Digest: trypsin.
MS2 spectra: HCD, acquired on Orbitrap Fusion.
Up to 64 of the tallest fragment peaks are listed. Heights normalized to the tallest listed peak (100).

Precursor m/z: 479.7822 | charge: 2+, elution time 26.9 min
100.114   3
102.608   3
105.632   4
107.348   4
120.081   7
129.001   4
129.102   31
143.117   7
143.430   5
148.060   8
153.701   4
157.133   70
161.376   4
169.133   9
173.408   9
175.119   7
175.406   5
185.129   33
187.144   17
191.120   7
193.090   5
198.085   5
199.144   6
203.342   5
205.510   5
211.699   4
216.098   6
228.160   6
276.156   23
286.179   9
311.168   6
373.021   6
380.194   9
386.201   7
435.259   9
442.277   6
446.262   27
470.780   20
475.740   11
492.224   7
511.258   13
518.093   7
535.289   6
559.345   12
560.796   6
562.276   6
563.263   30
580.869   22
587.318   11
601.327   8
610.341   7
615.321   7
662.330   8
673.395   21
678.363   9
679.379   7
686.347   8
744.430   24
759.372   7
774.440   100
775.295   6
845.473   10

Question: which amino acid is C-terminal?
Glutamate, symbol E.

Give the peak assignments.
y1 = 148.060; a2 = 157.133; b2 = 185.129; TN internal = 216.098; y2 = 276.156; b3 = 286.179; TNLG internal = 386.201; y8-H2O 2+ = 435.259; y4 = 446.262; p-H2O 2+ = 470.780; y5 = 559.345; y6 = 673.395; y7 = 774.440

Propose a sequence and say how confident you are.
ALTNLGLKE
Assignment confidence: very high, 99%

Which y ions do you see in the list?
y1, y2, y4, y5, y6 and y7.